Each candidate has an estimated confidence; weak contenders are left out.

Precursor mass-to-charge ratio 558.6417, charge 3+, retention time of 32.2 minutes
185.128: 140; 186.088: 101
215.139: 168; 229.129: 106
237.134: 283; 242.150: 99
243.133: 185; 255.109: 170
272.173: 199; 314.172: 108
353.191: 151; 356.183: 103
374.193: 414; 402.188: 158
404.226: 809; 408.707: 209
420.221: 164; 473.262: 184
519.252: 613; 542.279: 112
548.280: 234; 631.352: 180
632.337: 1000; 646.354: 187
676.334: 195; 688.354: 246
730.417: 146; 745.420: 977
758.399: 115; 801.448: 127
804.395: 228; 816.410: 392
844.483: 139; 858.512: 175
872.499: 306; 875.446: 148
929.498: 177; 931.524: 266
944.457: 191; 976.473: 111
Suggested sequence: VHHVSQQLLLDSAAR (prob. 99%)
Elemental formula: C72H120N24O22
Calculated monoisotopic mass: 1672.9009 Da
Precursor error: +1.4 ppm
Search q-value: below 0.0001
Source protein: Kinesin (LMXM_34_2090, E9B687)
Residues: 553-567
Peak assignments:
m/z 632.337: y6
m/z 745.420: y7
m/z 404.226: y4
m/z 519.252: y5
m/z 374.193: b3
m/z 816.410: b7
m/z 237.134: b2
m/z 688.354: b6
m/z 408.707: b7++
m/z 473.262: b4
m/z 929.498: b8
m/z 858.512: y8
m/z 542.279: b5-H2O
m/z 229.129: y2-NH3
m/z 356.183: b3-H2O
m/z 242.150: int. QL

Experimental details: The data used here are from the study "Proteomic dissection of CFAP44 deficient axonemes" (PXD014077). The sample under study is from Leishmania mexicana MHOM/GT/2001/U1103. Sample details: strain: MHOM/GT/2001/U1103 Cas9 T7; material: flagellar skeletons (axonemes) of promastigotes; genotype: parental (Cas9 T7); extract: detergent- and salt-insoluble flagellar skeleton fraction. The digest was prepared with trypsin. The peptide ions were fragmented by HCD; the mass spectrometer was Q Exactive.